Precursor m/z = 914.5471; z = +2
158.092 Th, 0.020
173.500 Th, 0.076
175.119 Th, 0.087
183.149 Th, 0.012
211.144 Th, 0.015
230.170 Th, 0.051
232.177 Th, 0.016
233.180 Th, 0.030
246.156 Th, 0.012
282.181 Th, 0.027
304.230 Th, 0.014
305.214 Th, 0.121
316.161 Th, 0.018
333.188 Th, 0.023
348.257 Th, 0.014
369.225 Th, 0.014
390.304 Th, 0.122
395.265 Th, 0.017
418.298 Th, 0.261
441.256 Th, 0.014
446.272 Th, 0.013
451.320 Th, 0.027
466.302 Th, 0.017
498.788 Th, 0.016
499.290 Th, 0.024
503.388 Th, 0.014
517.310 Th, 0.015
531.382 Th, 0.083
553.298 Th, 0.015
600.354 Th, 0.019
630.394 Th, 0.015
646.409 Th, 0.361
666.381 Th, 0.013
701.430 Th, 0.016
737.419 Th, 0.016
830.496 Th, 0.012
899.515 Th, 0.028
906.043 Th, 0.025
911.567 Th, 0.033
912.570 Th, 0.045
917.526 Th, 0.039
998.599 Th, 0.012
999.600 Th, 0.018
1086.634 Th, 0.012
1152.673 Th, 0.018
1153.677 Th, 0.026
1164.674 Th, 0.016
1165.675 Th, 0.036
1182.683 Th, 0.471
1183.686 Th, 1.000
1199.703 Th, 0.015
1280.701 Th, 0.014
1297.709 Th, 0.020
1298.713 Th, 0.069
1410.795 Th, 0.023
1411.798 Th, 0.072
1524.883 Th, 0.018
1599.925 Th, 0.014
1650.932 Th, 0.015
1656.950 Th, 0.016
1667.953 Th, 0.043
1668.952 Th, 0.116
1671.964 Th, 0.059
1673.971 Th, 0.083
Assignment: (tmtpro)-LLDPSSPLALALSAR [confident]
Mods: a TMTpro tag on the N-terminus | Molecular formula: C76[13C]7H143N19[15N]2O24 | Precursor mass error: +0.3 ppm | Intensity explained: 49% | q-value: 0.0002
Assigned peaks:
m/z 158.092: y1-NH3
m/z 175.119: y1
m/z 183.149: int PL-CO
m/z 211.144: int PL
m/z 246.156: y2
m/z 282.181: int PLA
m/z 305.214: intact tag
m/z 316.161: y3-NH3
m/z 333.188: y3
m/z 390.304: a1
m/z 395.265: int PLAL
m/z 418.298: b1
m/z 446.272: y4
m/z 466.302: int PLALA
m/z 503.388: a2
m/z 517.310: y5
m/z 531.382: b2
m/z 553.298: int PSSPLA
m/z 630.394: y6
m/z 646.409: b3
m/z 701.430: y7
m/z 830.496: b5
m/z 899.515: b6-H2O
m/z 911.567: y9
m/z 917.526: b6
m/z 998.599: y10
m/z 1164.674: y12-H2O
m/z 1182.683: y12
m/z 1297.709: y13
m/z 1410.795: y14

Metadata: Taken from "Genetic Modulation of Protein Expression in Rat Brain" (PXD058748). The sample was prepared from Rattus norvegicus. Sample conditions: material: whole brain. Cleaved with trypsin. The fragmentation method was HCD, and the measurements were made on Orbitrap Fusion.